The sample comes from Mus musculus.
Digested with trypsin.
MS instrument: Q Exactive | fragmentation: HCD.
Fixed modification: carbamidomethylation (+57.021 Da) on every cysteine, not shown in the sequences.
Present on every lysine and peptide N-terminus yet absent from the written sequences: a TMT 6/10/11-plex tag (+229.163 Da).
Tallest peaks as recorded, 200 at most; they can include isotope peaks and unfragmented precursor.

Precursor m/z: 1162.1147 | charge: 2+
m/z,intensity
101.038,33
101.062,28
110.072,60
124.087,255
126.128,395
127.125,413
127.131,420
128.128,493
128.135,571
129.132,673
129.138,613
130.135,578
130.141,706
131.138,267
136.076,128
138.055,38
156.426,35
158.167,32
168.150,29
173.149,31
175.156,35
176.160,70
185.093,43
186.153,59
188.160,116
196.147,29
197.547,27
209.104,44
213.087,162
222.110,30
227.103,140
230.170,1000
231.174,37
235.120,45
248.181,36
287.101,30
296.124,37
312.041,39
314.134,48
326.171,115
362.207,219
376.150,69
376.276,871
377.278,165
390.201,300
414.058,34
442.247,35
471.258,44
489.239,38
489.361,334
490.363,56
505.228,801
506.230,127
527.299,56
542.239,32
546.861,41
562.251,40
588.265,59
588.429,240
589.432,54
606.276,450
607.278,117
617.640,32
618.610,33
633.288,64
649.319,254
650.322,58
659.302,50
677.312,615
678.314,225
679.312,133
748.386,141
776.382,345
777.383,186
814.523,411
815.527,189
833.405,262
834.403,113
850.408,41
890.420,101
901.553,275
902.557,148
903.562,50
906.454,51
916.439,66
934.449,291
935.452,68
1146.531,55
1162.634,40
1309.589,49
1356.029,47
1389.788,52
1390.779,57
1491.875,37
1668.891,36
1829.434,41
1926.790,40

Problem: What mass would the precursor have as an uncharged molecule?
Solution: Neutral mass = 2 × (m/z − 1.00728) = 2322.215 Da.

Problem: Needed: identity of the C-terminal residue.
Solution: K, that is, lysine.

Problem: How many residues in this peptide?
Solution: 17 residues.

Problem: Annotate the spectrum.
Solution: [(126.13, "tag reporter"), (127.13, "tag reporter"), (127.13, "tag reporter"), (128.13, "tag reporter"), (128.14, "tag reporter"), (129.13, "tag reporter"), (129.14, "tag reporter"), (130.14, "tag reporter"), (130.14, "tag reporter"), (131.14, "tag reporter"), (136.08, "Imm-Y"), (185.09, "int. SP"), (213.09, "int. PD"), (227.10, "int. PE"), (230.17, "cleaved tag"), (231.17, "cleaved tag M+1"), (296.12, "int. TPD-H2O"), (314.13, "int. TPD"), (326.17, "int. PEV"), (362.21, "a_1+"), (376.15, "int. PDY"), (376.28, "y_1+"), (377.28, "y_1+ M+1"), (390.20, "b_1+"), (489.24, "int. PDYI"), (489.36, "y_2+"), (490.36, "y_2+ M+1"), (505.23, "b_2+"), (506.23, "b_2+ M+1"), (588.27, "b_3-H2O+"), (588.43, "y_3+"), (589.43, "y_3+ M+1"), (606.28, "b_3+"), (607.28, "b_3+ M+1"), (649.32, "a_4+"), (650.32, "a_4+ M+1"), (659.30, "b_4-H2O+"), (677.31, "b_4+"), (678.31, "b_4+ M+1"), (679.31, "b_4+ M+2"), (748.39, "a_5+"), (776.38, "b_5+"), (777.38, "b_5+ M+1"), (814.52, "y_5+"), (815.53, "y_5+ M+1"), (833.41, "b_6+"), (834.40, "b_6+ M+1"), (901.55, "y_6+"), (902.56, "y_6+ M+1"), (903.56, "y_6+ M+2"), (906.45, "a_7+"), (916.44, "b_7-H2O+"), (934.45, "b_7+"), (935.45, "b_7+ M+1"), (1146.53, "b_9+"), (1309.59, "b_10+"), (1389.79, "y_10+")]

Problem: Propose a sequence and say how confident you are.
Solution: CDTAVGTPDYISPEVLK
Estimated probability: 99%
Competing matches: none

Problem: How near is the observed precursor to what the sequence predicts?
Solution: Since the calculated m/z is 1162.1164, the error works out to -1.5 ppm.

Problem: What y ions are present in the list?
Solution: y1, y2, y3, y5, y6 and y10.